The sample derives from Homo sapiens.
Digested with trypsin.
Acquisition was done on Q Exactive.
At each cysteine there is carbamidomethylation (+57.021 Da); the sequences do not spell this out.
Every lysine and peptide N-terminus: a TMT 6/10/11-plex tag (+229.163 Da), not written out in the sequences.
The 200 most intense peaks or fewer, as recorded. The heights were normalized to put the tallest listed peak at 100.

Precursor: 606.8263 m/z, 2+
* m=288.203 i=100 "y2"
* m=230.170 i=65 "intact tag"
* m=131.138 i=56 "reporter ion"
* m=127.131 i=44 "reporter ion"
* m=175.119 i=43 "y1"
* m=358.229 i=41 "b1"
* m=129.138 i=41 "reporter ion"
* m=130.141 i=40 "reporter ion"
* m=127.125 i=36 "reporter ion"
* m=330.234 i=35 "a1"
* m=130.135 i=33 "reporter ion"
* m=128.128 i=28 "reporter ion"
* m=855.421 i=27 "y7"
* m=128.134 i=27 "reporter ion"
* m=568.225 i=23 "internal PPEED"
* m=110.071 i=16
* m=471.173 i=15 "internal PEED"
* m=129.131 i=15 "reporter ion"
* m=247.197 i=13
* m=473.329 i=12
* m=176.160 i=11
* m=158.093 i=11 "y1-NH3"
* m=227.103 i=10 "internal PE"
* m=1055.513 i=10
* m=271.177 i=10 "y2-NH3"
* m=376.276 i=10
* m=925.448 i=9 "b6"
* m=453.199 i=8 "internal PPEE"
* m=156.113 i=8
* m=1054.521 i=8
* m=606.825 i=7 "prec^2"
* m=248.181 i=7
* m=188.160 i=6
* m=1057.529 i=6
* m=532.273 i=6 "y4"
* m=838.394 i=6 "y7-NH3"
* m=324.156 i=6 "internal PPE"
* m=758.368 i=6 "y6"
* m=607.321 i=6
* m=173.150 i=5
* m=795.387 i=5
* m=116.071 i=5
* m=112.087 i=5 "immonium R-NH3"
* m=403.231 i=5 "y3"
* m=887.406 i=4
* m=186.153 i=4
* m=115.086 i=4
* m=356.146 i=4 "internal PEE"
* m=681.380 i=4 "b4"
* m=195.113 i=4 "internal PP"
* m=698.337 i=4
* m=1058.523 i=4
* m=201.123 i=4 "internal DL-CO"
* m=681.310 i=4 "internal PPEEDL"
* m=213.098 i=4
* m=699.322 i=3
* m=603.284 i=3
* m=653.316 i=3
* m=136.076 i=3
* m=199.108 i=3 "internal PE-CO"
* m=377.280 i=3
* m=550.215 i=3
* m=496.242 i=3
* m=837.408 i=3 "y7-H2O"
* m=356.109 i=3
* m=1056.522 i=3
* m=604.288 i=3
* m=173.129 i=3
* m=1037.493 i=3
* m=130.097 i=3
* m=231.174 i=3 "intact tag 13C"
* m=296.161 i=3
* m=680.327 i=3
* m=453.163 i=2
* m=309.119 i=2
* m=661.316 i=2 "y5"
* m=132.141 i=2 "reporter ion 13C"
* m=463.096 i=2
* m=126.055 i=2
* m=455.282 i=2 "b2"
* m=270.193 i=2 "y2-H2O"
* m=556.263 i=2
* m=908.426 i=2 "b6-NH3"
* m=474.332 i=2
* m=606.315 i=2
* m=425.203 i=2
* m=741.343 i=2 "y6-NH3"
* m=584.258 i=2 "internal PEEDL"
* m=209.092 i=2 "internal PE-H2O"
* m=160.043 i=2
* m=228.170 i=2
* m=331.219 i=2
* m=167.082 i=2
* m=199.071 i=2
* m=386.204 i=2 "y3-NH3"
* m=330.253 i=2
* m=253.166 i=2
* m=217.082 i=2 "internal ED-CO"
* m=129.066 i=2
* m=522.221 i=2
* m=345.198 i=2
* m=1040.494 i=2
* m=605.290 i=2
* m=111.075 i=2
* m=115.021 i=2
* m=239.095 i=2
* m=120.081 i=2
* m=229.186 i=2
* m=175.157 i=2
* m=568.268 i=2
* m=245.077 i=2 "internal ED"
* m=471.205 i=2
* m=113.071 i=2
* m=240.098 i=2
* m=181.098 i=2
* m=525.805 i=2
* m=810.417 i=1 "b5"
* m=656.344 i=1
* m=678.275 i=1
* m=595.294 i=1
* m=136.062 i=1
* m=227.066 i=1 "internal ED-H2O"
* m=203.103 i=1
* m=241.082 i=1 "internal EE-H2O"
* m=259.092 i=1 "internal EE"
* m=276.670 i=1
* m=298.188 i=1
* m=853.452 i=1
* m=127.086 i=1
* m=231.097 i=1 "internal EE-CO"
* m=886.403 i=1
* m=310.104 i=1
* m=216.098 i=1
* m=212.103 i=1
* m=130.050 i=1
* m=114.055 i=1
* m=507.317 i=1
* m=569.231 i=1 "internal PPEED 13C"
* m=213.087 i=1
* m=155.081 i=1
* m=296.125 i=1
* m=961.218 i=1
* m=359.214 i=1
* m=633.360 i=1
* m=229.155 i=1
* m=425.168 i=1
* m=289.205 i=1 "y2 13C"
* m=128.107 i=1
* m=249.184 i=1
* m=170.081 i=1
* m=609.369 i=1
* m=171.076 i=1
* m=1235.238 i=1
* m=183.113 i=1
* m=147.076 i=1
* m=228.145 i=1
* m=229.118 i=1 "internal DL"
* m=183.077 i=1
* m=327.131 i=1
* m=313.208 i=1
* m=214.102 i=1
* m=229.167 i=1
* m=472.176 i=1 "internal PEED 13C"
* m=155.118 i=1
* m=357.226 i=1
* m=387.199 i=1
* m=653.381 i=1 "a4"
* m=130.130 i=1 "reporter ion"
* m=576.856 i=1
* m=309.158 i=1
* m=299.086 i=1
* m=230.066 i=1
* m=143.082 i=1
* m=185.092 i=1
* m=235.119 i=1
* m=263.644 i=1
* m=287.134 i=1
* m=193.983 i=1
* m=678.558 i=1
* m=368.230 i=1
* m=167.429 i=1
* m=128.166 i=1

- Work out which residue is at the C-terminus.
  R = arginine.

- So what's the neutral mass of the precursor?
  1211.638 Da, obtained as 2 × (m/z − 1.00728).

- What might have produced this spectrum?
  QPPEEDLR
P(correct): 99%

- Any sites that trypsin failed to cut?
  Missed sites: 0.

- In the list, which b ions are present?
  b1, b2, b4, b5 and b6.